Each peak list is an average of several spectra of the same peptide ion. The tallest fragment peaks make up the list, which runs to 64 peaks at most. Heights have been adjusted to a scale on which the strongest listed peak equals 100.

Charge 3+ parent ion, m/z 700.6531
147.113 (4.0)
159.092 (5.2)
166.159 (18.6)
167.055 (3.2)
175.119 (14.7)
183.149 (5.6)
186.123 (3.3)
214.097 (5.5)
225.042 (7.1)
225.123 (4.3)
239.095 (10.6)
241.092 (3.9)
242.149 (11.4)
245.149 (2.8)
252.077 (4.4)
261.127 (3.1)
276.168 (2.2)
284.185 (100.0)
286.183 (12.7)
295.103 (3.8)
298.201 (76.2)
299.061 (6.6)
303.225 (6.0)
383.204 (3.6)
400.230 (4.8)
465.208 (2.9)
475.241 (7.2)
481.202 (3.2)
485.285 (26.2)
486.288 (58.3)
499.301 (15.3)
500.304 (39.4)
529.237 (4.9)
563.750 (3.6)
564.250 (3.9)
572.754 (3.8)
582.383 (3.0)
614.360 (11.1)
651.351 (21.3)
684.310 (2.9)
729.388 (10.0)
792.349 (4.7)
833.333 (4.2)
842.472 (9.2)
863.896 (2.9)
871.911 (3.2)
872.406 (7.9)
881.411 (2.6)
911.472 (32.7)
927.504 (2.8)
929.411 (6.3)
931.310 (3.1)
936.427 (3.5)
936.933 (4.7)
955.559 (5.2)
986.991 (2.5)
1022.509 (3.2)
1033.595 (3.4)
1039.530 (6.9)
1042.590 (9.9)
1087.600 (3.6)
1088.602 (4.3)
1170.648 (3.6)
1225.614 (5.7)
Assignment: IQQNS[+79.9663]SHWQPLPEYHR, probability 0.55; alternatively IQQNSS[+79.9663]HWQPLPEYHR, probability 0.35
Positional isomers that this scan does not fully resolve.
Ion assignments (top candidate): 911.472 is y7; 175.119 is y1; 242.149 is b2; 475.241 is y3; 1039.530 is y8; 1225.614 is y9; 159.092 is immonium W; 225.123 is b2-NH3; 1022.509 is y8-NH3; 684.310 is y5-NH3

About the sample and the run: The sample material stems from Escherichia coli. Fragmentation by HCD.